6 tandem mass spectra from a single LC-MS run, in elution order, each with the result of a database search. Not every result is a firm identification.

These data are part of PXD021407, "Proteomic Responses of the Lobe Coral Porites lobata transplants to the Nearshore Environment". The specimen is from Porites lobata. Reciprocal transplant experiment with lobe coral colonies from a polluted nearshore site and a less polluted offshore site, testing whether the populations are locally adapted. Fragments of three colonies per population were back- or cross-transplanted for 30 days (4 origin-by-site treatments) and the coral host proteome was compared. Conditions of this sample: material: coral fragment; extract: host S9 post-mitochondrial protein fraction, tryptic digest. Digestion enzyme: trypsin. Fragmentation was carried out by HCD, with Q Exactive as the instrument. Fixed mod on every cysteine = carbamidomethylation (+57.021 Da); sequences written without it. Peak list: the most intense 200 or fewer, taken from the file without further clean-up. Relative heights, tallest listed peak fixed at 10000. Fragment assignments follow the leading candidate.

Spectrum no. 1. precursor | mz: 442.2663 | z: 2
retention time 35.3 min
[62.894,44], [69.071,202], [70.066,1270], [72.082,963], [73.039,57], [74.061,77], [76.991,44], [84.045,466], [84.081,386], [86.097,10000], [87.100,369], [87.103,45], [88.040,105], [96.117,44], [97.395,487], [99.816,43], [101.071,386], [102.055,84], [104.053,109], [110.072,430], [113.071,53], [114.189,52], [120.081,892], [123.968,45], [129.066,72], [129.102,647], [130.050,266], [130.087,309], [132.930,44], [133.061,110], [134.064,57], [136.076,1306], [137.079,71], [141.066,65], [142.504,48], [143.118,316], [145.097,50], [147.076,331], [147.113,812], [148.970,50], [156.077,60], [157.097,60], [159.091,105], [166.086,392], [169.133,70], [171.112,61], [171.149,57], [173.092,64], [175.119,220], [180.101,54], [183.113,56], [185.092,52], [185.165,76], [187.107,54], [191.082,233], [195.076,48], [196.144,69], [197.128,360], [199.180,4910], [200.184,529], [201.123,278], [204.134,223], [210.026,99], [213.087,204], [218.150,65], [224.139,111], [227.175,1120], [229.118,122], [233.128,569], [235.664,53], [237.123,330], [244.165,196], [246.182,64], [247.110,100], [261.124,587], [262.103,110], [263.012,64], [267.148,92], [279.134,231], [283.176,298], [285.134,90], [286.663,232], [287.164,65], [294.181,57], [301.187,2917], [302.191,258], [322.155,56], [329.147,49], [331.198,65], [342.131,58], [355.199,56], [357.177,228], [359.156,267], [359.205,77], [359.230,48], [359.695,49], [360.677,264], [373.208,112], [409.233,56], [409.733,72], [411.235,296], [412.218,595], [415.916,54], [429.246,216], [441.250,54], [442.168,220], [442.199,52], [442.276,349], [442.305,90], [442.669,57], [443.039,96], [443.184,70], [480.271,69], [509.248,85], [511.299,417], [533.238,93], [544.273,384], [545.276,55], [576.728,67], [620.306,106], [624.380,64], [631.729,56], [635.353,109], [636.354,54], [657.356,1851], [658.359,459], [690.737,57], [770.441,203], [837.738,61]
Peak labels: 147.11 (y1), 204.13 (y2), 301.19 (y3), 429.25 (y4), 544.27 (y5), 657.36 (y6), 770.44 (y7), 227.18 (b2), 129.10 (y1-H2O), 130.09 (y1-NH3), 187.11 (y2-NH3), 283.18 (y3-H2O), 411.24 (y4-H2O), 412.22 (y4-NH3), 199.18 (a2), 201.12 (int(LD-CO)), 229.12 (int(LD)), 357.18 (int(LDQ)), 70.07 (P immonium), 84.05 (Q-NH3 immonium), 84.08 (K-NH3 immonium), 86.10 (L/I immonium), 88.04 (D immonium), 101.07 (Q immonium), 87.10 (L/I immonium isotope), 200.18 (a2 isotope), 302.19 (y3 isotope), 545.28 (y5 isotope), 658.36 (y6 isotope)
Ranked matches:
  IILDQPGK [secure, 99%]

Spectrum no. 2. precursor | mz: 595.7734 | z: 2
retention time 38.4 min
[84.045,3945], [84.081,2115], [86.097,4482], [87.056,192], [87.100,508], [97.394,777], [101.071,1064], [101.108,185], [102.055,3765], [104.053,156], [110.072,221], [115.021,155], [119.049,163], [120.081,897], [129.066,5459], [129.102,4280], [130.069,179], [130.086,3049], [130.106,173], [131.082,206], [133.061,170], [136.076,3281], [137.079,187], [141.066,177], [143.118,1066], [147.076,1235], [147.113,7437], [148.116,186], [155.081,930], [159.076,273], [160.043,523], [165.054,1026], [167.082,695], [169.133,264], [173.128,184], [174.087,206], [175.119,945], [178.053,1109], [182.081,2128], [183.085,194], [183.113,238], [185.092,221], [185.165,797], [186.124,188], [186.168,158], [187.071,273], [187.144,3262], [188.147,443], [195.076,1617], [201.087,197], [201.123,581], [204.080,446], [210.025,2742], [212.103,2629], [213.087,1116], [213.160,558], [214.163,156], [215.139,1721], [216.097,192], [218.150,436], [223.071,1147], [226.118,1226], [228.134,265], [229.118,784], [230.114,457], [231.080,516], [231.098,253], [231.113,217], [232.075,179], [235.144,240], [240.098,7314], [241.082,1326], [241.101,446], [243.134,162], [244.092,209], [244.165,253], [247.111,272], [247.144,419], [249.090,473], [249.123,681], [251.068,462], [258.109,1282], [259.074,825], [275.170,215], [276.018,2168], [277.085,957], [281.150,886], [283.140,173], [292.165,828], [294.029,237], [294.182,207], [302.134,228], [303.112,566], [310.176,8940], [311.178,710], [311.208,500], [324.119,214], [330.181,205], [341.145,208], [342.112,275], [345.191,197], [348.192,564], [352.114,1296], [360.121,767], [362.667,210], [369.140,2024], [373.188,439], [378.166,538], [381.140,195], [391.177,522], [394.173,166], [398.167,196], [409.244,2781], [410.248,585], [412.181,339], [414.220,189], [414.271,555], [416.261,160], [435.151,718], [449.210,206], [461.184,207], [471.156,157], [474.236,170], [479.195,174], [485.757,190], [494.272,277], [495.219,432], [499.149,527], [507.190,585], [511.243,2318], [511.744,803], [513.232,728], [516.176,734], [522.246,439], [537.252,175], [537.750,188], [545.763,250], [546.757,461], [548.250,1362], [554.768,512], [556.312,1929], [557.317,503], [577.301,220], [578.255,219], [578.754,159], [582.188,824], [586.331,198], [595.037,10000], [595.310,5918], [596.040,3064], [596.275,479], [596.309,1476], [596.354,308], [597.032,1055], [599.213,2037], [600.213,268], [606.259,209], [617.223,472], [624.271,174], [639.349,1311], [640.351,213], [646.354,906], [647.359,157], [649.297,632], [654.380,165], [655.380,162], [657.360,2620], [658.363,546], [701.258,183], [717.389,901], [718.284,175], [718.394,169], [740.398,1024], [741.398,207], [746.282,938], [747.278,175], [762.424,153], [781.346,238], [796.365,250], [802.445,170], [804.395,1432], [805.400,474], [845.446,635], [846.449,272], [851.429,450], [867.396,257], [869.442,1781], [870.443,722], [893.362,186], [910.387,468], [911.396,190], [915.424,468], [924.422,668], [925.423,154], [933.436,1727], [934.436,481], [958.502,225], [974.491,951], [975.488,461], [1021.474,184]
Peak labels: 147.11 (y1), 310.18 (y2), 409.24 (y3), 556.31 (y4), 657.36 (y5), 804.40 (y6), 933.44 (y7), 258.11 (b2), 129.10 (y1-H2O), 130.09 (y1-NH3), 292.17 (y2-H2O), 639.35 (y5-H2O), 740.40 (y6-CH4SO), 869.44 (y7-CH4SO), 915.42 (y7-H2O), 522.25 (y8-H2O++), 240.10 (b2-H2O), 241.08 (b2-NH3), 369.14 (b3-H2O), 516.18 (b4-H2O), 617.22 (b5-H2O), 102.06 (a1), 230.11 (a2), 330.18 (int(TFV-H2O)), 348.19 (int(TFV)), 84.05 (E-H2O immonium), 84.08 (K-NH3 immonium), 101.07 (Q immonium), 101.11 (K immonium), 104.05 (M immonium), 120.08 (F immonium), 136.08 (Y immonium), 130.11 (y1-H2O isotope), 137.08 (Y immonium isotope), 148.12 (y1 isotope), 241.10 (b2-H2O isotope), 311.18 (y2 isotope), 410.25 (y3 isotope), 557.32 (y4 isotope), 640.35 (y5-H2O isotope), 658.36 (y5 isotope), 741.40 (y6-CH4SO isotope), 805.40 (y6 isotope), 870.44 (y7-CH4SO isotope), 934.44 (y7 isotope)
Ranked matches:
  EQEM[+15.9949]TFVYK [secure, 99%]

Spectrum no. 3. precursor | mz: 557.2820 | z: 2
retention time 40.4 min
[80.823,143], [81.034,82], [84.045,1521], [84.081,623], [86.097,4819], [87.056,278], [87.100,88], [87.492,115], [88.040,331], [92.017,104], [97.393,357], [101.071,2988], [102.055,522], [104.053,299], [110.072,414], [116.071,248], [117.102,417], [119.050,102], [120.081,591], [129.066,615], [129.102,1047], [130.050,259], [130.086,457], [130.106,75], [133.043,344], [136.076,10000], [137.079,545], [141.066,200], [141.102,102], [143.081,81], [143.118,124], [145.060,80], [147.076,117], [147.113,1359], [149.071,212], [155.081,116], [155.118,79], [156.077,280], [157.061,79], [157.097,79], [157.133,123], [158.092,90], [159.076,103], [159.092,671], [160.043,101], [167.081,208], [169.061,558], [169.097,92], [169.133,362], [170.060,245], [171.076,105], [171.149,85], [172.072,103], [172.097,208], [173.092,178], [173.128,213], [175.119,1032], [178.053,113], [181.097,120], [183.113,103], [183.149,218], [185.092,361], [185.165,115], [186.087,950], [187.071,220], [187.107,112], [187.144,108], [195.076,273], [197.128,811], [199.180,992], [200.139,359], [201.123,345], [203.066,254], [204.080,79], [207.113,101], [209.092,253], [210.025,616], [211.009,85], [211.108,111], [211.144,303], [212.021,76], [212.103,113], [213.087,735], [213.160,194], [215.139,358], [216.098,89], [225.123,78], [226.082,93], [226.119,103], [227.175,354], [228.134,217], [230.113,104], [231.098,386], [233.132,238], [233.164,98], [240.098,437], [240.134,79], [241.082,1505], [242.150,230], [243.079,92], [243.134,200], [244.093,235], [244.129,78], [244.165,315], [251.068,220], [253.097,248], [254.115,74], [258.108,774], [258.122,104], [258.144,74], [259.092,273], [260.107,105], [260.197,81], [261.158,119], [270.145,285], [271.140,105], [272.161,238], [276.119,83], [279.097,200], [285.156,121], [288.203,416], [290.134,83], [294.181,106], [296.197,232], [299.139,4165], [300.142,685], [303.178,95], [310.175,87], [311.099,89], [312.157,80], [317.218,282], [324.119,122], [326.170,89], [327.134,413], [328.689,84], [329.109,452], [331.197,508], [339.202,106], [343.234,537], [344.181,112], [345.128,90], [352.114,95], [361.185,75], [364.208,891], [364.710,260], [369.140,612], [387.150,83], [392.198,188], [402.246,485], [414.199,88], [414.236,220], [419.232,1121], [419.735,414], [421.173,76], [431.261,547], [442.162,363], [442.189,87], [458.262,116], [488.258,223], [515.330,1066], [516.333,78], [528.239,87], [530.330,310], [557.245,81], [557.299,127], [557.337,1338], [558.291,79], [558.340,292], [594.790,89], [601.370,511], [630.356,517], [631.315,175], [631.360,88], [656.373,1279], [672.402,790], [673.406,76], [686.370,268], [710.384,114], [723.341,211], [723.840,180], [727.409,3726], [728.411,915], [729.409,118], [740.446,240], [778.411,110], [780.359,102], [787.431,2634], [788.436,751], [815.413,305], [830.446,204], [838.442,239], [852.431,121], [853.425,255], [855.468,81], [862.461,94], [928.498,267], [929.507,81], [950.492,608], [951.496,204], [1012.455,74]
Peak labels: 147.11 (y1), 260.20 (y2), 317.22 (y3), 431.26 (y4), 530.33 (y5), 601.37 (y6), 672.40 (y7), 787.43 (y8), 950.49 (y9), 327.13 (b2), 442.16 (b3), 129.10 (y1-H2O), 130.09 (y1-NH3), 414.24 (y4-NH3), 299.14 (a2), 242.15 (int(AAV)), 258.11 (int(DAA)), 271.14 (int(VNG)), 285.16 (int(AVN)), 421.17 (int(YDAA)), 84.08 (K-NH3 immonium), 86.10 (L/I immonium), 87.06 (N immonium), 88.04 (D immonium), 136.08 (Y immonium), 87.10 (L/I immonium isotope), 130.11 (y1-H2O isotope), 137.08 (Y immonium isotope), 300.14 (a2 isotope), 673.41 (y7 isotope), 788.44 (y8 isotope), 951.50 (y9 isotope)
Ranked matches:
  YYDAAVNGIK [secure, 99%]

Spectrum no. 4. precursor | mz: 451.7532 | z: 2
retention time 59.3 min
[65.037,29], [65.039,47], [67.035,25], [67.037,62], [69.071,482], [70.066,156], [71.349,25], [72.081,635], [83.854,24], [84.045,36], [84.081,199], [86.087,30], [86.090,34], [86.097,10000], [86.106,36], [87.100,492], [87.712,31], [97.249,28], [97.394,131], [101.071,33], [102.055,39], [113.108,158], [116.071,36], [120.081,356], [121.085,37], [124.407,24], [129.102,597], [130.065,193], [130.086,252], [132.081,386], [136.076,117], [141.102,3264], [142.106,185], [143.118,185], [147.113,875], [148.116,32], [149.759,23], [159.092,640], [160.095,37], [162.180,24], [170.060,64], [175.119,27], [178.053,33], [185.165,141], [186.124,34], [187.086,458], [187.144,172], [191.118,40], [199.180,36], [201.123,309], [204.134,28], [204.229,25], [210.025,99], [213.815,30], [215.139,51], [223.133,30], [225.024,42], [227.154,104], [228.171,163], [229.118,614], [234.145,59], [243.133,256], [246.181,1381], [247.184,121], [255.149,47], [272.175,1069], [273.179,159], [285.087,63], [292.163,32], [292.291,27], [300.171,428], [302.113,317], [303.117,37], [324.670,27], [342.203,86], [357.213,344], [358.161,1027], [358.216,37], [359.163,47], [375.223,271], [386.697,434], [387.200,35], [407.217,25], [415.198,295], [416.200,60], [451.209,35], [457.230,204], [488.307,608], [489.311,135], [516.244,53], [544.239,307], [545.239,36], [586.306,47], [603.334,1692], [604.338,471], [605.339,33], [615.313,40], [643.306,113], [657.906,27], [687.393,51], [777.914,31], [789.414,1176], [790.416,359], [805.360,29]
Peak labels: 147.11 (y1), 246.18 (y2), 375.22 (y3), 488.31 (y4), 603.33 (y5), 789.41 (y6), 300.17 (b2), 415.20 (b3), 129.10 (y1-H2O), 130.09 (y1-NH3), 228.17 (y2-H2O), 357.21 (y3-H2O), 586.31 (y5-NH3), 386.70 (y6-NH3++), 272.18 (a2), 201.12 (int(DL-CO)), 215.14 (int(LE-CO)), 229.12 (int(DL)), 243.13 (int(LE)), 302.11 (int(WD)), 342.20 (int(LEV)), 358.16 (int(DLE)), 457.23 (int(DLEV)), 544.24 (int(WDLE)), 72.08 (V immonium), 84.05 (E-H2O immonium), 84.08 (K-NH3 immonium), 86.10 (L/I immonium), 102.06 (E immonium), 159.09 (W immonium), 87.10 (L/I immonium isotope), 148.12 (y1 isotope), 160.10 (W immonium isotope), 247.18 (y2 isotope), 273.18 (a2 isotope), 303.12 (int(WD) isotope), 358.22 (y3-H2O isotope), 359.16 (int(DLE) isotope), 387.20 (y6-NH3++ isotope), 416.20 (b3 isotope), 489.31 (y4 isotope), 545.24 (int(WDLE) isotope), 604.34 (y5 isotope), 605.34 (y5 2nd isotope), 790.42 (y6 isotope)
Ranked matches:
  IWDLEVK [probable, 95%]

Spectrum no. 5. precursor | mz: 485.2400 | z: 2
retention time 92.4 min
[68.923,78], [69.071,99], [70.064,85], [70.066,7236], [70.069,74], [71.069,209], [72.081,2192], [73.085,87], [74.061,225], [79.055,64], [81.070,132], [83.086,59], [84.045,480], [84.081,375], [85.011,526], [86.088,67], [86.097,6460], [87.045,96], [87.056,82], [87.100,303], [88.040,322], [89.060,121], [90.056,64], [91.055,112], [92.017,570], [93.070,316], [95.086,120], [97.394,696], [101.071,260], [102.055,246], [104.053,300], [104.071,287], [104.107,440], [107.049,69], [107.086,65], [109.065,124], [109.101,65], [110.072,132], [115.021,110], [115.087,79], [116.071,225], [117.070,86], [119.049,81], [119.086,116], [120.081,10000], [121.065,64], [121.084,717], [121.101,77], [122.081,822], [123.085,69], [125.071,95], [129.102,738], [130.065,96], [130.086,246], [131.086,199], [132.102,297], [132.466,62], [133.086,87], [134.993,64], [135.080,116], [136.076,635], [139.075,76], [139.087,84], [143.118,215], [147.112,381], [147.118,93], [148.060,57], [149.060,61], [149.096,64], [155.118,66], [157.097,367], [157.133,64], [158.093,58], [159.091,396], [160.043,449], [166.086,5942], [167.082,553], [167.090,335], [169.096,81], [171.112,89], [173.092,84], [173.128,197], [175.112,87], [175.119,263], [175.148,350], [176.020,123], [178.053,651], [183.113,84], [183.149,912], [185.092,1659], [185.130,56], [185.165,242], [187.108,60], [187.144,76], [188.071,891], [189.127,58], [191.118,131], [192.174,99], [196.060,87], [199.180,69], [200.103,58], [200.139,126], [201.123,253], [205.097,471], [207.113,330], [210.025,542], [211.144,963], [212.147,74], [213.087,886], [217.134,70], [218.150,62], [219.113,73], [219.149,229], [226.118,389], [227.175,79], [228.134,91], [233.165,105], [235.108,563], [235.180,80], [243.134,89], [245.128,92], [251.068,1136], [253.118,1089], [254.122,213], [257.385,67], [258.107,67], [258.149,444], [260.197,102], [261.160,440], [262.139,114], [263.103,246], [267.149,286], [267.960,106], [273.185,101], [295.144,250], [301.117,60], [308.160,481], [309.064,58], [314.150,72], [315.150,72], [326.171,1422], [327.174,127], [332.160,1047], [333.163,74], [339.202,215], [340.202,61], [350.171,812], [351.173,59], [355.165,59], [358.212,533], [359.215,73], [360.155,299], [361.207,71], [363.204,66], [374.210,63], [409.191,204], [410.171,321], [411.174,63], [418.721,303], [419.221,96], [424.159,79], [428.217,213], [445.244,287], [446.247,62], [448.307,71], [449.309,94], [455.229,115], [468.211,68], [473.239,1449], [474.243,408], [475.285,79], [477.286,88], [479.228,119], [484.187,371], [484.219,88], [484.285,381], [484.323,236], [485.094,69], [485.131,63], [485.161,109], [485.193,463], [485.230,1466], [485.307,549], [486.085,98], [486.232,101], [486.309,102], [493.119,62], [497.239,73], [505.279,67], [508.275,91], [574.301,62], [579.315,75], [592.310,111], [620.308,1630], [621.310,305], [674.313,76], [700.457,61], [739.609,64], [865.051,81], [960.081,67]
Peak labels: none
Ranked matches: not identified

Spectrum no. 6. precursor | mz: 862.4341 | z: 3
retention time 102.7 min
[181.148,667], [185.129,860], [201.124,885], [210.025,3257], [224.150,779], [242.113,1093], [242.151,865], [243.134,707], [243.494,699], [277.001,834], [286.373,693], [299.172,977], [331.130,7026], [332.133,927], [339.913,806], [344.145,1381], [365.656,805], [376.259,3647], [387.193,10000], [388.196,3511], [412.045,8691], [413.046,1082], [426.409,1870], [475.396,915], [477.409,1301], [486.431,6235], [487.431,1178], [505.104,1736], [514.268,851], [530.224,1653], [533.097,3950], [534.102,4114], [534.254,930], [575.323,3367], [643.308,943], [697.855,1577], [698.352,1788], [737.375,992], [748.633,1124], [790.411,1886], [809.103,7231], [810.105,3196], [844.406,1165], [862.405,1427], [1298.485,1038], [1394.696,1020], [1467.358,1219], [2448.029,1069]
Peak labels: none
Ranked matches: unknown